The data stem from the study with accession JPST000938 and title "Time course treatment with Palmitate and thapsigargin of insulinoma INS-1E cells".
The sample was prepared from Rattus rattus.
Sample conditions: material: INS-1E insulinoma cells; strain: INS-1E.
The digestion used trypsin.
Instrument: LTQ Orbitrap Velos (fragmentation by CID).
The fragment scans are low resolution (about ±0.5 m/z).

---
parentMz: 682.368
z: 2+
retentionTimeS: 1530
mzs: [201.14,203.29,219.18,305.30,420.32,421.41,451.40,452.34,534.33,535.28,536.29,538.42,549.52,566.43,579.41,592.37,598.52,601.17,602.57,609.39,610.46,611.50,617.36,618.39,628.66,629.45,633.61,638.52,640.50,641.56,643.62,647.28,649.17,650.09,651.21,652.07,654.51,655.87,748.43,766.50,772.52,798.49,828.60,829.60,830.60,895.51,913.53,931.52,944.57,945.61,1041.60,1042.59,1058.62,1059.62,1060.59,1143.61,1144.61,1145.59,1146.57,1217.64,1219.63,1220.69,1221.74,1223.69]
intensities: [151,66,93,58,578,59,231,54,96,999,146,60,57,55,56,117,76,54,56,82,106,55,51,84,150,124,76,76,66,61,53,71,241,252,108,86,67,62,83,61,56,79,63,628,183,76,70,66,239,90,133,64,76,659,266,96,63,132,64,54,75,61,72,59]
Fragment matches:
- b1, 420.32
- b1 isotope, 421.41
- y1, 451.40
- y1 isotope, 452.34
- b2, 535.28
- b2 isotope, 536.29
- b3, 592.37
- y2, 598.52
- b5-H2O, 748.43
- b5, 766.50
- y4, 772.52
- y5, 829.60
- y5 isotope, 830.60
- b6-H2O, 895.51
- b6, 913.53
- y6, 944.57
- y6 isotope, 945.61
Peptide candidates:
  [iTRAQ8plex]-DDGSSFK[iTRAQ8plex], probability 0.95
Modifications: an iTRAQ 8-plex tag on the N-terminus and an iTRAQ 8-plex tag on K7 | Matched intensity: 44% | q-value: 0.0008 | Source protein: Replication factor C subunit 1 (Rfc1, A6JDF1) | Order not shown by the fragments: none